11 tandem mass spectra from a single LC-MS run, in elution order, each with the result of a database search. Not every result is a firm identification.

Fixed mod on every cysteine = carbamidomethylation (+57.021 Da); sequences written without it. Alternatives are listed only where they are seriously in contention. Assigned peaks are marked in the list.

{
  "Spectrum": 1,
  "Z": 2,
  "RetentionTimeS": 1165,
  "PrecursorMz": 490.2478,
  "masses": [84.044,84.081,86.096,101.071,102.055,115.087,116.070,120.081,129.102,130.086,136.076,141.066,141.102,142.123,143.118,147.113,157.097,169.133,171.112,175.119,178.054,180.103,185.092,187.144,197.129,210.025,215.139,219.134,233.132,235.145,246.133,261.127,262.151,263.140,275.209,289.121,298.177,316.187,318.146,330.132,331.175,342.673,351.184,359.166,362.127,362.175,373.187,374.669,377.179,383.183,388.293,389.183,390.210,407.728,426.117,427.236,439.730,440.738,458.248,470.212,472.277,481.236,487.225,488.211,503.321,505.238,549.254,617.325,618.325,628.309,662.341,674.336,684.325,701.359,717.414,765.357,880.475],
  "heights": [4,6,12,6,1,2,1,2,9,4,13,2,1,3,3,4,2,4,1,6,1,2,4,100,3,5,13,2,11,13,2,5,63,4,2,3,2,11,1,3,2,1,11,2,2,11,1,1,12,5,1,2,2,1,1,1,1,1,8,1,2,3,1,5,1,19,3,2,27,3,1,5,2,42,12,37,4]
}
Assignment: no reliable match
Neutral mass: 978.481 Da

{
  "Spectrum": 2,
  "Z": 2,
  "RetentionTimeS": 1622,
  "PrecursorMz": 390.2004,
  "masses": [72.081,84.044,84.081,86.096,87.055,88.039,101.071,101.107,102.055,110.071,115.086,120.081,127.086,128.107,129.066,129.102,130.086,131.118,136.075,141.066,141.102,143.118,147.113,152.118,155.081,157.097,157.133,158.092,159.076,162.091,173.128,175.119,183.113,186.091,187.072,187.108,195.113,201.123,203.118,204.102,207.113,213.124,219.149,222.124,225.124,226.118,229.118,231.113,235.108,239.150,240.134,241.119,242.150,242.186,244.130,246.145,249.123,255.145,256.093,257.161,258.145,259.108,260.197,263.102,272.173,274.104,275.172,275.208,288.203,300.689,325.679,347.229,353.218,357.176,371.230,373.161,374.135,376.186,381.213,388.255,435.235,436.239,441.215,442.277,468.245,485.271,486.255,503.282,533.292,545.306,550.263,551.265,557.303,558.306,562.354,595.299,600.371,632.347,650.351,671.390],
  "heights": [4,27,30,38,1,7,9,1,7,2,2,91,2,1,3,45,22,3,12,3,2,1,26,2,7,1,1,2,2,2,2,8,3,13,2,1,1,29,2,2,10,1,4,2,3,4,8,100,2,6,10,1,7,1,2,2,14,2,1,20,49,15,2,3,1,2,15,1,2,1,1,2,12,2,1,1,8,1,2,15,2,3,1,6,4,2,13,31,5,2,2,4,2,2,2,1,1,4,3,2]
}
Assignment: no peptide assigned
Neutral mass: 778.386 Da

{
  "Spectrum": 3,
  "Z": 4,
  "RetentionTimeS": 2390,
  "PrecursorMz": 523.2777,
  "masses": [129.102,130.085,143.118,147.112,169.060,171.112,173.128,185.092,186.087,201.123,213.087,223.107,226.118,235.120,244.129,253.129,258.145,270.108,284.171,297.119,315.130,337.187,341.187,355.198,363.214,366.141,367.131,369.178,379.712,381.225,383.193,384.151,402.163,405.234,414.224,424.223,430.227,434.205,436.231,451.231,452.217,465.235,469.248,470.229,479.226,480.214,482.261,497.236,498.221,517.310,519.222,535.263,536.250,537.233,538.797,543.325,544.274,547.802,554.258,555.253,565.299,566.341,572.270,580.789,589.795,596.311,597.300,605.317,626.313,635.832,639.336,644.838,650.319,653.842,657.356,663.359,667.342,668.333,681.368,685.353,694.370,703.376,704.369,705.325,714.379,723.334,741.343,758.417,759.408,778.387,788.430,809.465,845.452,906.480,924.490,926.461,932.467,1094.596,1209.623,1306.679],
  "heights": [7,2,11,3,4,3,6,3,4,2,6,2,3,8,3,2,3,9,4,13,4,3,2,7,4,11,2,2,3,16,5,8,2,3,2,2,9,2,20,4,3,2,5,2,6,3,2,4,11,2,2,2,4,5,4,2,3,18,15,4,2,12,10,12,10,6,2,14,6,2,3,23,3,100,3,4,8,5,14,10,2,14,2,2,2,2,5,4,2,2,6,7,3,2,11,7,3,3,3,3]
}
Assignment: not identified
Neutral mass: 2089.082 Da

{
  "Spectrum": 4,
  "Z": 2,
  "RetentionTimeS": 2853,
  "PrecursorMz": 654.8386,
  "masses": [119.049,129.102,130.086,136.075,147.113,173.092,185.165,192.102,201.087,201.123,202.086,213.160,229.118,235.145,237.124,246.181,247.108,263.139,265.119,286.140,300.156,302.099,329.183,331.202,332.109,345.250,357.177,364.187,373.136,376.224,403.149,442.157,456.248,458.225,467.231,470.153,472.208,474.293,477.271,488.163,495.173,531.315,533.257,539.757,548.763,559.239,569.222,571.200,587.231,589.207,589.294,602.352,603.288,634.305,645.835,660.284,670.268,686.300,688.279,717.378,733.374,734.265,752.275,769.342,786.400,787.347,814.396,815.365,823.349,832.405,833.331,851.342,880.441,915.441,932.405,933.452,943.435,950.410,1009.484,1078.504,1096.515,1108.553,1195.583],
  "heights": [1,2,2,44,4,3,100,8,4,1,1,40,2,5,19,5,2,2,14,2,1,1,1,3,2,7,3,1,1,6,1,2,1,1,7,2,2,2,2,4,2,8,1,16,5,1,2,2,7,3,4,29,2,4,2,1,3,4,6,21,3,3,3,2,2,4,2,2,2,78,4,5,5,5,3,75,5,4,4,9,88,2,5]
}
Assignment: not identified
Neutral mass: 1307.663 Da
A peptide near this m/z would explain some peaks: LVYTNDAGEVVK (2+), giving 147.11 y1; 213.16 b2; 246.18 y2; 345.25 y3; 376.22 b3; 474.29 y4; 477.27 b4; 531.32 y5; 602.35 y6; 717.38 y7

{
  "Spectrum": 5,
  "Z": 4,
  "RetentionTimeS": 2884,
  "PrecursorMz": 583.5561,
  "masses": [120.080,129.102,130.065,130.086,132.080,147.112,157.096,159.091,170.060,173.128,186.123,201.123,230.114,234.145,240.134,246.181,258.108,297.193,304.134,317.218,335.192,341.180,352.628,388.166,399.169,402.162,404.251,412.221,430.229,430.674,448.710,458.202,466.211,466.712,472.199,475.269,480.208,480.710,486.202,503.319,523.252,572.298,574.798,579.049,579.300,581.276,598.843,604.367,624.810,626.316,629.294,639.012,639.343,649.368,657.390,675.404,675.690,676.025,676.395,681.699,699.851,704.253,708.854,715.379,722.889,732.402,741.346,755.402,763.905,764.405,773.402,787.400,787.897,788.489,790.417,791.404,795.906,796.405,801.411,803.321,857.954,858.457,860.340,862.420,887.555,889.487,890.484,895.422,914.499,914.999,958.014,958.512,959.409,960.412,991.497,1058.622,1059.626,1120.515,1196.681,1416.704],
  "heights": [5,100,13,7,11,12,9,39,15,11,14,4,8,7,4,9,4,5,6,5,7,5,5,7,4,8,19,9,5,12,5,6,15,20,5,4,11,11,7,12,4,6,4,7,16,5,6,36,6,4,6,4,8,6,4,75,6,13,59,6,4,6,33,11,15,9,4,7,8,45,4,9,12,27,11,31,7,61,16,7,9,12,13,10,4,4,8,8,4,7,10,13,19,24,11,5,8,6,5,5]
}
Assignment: unknown
Neutral mass: 2330.195 Da
A peptide near this m/z would explain some peaks: GVM[Oxidation]M[Oxidation]THGNVLATVSAVK (3+), giving 147.11 y1; 157.10 b2; 246.18 y2; 304.13 b3; 317.22 y3; 404.25 y4; 503.32 y5; 604.37 y6; 675.40 y7; 788.49 y8; 860.34 b8; 887.56 y9; 959.41 b9; 1058.62 y11

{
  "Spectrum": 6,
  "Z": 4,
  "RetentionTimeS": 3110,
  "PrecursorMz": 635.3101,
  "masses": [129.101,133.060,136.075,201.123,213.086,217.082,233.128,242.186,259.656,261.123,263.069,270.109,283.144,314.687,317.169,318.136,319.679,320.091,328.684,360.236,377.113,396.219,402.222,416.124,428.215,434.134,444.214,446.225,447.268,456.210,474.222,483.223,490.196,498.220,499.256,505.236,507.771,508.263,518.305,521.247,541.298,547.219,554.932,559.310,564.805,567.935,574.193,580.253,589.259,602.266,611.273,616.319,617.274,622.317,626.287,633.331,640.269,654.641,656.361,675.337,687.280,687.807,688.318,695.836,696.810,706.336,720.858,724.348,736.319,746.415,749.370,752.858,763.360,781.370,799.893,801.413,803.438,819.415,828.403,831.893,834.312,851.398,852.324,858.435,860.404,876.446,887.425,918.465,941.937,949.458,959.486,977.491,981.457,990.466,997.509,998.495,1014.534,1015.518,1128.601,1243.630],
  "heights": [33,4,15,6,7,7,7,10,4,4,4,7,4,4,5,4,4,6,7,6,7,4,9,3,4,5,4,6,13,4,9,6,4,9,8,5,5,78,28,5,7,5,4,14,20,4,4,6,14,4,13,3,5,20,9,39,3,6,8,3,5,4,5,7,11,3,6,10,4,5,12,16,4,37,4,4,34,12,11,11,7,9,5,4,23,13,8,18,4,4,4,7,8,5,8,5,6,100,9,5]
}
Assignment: unidentified
Neutral mass: 2537.211 Da

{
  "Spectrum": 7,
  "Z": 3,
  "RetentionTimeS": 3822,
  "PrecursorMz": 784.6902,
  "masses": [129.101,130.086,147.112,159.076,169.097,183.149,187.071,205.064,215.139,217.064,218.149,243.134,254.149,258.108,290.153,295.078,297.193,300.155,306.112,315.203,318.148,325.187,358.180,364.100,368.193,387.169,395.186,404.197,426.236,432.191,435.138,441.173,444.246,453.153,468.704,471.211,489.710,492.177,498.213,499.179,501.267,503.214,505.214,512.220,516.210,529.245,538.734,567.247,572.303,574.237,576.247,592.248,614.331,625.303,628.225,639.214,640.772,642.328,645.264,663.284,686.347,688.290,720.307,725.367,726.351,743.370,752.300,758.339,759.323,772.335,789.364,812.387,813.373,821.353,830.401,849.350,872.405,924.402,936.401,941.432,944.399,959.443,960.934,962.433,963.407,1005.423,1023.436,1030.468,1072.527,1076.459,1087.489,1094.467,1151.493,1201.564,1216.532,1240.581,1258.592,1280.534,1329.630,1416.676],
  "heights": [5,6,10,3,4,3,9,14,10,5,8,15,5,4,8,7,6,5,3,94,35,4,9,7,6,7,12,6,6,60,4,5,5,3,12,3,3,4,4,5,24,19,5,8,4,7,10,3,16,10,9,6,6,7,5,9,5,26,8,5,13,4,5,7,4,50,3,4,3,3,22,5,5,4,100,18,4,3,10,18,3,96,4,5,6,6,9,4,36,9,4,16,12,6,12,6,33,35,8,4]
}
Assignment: no confident match
Neutral mass: 2351.049 Da

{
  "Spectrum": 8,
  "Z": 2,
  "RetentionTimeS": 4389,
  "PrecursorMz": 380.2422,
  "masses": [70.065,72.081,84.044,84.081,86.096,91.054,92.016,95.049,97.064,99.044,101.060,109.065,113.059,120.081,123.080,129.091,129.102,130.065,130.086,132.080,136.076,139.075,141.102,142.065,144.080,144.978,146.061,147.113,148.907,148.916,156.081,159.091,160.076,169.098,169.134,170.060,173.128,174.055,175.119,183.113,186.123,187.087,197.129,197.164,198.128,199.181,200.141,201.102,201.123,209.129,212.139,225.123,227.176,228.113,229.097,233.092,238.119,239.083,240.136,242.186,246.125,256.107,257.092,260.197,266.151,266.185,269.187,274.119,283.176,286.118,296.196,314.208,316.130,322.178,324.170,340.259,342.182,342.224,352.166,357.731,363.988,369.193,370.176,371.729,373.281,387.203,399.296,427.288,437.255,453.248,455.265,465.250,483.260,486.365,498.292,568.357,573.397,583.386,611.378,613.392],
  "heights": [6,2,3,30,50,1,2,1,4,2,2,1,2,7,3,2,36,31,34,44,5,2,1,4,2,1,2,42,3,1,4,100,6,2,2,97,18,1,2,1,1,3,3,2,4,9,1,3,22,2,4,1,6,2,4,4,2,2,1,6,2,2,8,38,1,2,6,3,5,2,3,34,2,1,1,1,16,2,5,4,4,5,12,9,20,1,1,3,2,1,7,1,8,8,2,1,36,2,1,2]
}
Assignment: unknown
Neutral mass: 758.470 Da

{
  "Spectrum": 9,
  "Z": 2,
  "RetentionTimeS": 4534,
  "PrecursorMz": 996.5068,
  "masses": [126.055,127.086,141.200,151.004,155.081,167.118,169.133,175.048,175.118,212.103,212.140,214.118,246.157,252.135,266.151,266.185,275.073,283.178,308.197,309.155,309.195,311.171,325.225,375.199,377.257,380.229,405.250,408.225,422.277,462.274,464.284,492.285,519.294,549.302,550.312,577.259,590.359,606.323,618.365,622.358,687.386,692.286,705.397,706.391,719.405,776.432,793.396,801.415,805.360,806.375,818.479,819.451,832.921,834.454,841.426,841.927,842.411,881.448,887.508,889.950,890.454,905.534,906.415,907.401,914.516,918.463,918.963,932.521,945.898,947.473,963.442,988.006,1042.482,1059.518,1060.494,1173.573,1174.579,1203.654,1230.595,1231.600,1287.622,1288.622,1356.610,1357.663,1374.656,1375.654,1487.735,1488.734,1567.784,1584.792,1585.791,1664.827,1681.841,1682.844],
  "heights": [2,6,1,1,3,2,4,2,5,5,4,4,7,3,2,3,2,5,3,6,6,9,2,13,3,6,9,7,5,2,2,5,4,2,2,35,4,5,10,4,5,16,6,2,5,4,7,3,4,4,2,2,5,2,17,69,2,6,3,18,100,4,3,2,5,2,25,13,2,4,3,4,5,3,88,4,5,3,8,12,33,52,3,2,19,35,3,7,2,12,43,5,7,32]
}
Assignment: no reliable match
Neutral mass: 1990.999 Da

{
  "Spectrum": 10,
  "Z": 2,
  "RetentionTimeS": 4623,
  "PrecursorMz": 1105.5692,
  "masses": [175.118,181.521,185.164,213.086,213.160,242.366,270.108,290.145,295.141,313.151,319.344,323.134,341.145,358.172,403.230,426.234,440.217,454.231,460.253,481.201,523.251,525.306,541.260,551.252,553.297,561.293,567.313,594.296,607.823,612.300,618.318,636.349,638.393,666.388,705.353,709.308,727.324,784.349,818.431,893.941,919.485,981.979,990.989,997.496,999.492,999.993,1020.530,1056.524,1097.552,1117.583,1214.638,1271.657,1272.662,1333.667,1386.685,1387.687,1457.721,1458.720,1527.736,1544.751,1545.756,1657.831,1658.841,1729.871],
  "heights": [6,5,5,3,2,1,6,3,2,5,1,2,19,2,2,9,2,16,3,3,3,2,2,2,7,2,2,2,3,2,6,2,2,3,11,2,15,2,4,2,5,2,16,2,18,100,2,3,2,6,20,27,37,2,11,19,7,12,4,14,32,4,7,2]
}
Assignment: none found
Neutral mass: 2209.124 Da

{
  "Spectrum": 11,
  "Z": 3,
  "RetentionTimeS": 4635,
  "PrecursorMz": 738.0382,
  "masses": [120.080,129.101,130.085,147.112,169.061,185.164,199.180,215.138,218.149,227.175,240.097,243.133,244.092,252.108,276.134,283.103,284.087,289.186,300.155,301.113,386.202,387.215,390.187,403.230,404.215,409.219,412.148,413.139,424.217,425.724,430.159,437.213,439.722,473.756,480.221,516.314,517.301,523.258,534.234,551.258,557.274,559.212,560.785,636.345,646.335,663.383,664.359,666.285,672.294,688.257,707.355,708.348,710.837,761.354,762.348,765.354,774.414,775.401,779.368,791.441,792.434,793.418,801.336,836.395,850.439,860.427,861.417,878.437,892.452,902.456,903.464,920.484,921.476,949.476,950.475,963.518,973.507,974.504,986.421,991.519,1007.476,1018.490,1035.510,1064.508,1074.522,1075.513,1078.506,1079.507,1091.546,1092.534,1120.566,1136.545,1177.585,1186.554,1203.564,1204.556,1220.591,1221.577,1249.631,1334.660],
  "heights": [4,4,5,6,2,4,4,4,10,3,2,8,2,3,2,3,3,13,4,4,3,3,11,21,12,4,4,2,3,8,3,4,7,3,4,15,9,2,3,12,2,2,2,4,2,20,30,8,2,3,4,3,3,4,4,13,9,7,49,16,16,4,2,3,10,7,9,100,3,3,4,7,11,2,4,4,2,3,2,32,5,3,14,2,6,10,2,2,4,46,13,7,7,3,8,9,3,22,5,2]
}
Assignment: not identified
Neutral mass: 2211.093 Da
A peptide near this m/z would explain some peaks: LGEHNIDVLEGNEQFINAAK (3+), giving 147.11 y1; 218.15 y2; 289.19 y3; 300.16 b3; 403.23 y4; 437.21 b4; 516.31 y5; 551.26 b5; 663.38 y6; 779.37 b7; 791.44 y7; 878.44 b8; 920.48 y8; 991.52 b9; 1091.55 y10; 1120.57 b10; 1177.59 b11; 1220.59 y11

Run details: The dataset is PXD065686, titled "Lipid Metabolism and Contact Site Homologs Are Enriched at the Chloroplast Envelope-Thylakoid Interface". The sample analysed here came from Lathyrus oleraceus. Sample conditions: material: chloroplast membrane fraction; extract: sucrose gradient membrane fraction, in-gel tryptic digest. Proteolysis was carried out with trypsin. Instrument of acquisition: Orbitrap Eclipse.